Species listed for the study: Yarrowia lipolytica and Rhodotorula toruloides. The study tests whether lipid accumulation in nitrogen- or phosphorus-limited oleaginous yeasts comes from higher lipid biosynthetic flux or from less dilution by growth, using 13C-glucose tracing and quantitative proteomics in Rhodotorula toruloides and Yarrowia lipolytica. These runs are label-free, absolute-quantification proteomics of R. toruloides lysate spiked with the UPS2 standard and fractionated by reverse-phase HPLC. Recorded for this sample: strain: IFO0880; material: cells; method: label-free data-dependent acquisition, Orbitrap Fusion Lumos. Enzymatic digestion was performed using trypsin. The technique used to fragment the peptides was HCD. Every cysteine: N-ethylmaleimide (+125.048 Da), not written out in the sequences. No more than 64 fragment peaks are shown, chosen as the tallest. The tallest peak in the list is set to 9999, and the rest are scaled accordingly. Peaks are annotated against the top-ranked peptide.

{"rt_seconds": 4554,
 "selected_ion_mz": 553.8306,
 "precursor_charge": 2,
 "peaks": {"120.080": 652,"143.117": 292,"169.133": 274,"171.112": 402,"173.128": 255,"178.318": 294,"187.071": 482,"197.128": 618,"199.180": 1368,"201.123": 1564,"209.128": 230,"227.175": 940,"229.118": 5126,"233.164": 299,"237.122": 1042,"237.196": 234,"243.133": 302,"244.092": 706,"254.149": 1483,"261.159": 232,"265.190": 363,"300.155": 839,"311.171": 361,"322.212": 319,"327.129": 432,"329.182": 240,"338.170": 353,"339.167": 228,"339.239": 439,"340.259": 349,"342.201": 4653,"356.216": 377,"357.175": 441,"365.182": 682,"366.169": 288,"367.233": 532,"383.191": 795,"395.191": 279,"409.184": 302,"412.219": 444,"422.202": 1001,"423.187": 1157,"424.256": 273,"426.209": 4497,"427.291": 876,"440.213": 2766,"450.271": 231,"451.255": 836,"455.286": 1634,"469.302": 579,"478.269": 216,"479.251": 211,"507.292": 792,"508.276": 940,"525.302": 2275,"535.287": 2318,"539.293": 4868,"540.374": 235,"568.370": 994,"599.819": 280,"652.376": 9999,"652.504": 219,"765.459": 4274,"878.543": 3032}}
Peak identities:
y6: 652.376
b2: 229.118
y5: 539.293
b3: 342.201
y4: 426.209
y7: 765.459
y8: 878.543
b4: 455.286
a2: 201.123
internal-LI-CO: 199.180
b5: 568.370
internal-LI: 227.175
a4: 427.291
internal-IPD(-h2o)G: 365.182
internal-ELIL: 469.302
internal-ELI: 356.216
internal-LIL: 340.259
y4-NH3: 409.184
internal-EL: 243.133
a5: 540.374
Proposed peptide: VELILIPD(-h2o)GR
ID confidence: 0.85
Theoretical neutral mass: 1105.6495 Da; Mass error: -2.6 ppm; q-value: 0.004